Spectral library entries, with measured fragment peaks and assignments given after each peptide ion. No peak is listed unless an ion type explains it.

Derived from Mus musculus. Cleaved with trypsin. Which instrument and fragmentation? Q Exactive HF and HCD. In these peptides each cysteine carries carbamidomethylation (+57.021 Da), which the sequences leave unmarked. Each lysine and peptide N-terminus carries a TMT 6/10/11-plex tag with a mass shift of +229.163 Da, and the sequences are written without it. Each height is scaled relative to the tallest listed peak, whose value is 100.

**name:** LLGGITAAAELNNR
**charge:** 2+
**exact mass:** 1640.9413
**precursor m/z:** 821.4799
Mass	norm. int.	Annotation
158.092	9	y1-NH3+
175.119	29	y1+
228.135	5	internal LN
230.170	100	cleaved tag
244.129	4	internal TAA
272.135	10	y2-NH3+
289.162	2	y2+
315.259	27	a1+
343.254	39	b1+
386.178	7	y3-NH3+
403.205	4	y3+
428.344	3	a2+
456.338	13	b2+
499.262	4	y4-NH3+
513.360	9	b3+
516.289	16	y4+
570.382	17	b4+
655.471	8	a5+
683.465	9	b5+
716.369	3	y6+
766.502	4	b6-H2O+
784.512	8	b6+
855.550	9	b7+
858.442	5	y8+
926.587	9	b8+
959.490	5	y9+
997.623	4	b9+
1126.667	4	b10+
1129.594	3	y11+
1186.616	14	y12+
1299.700	11	y13+
Probability correct: 99%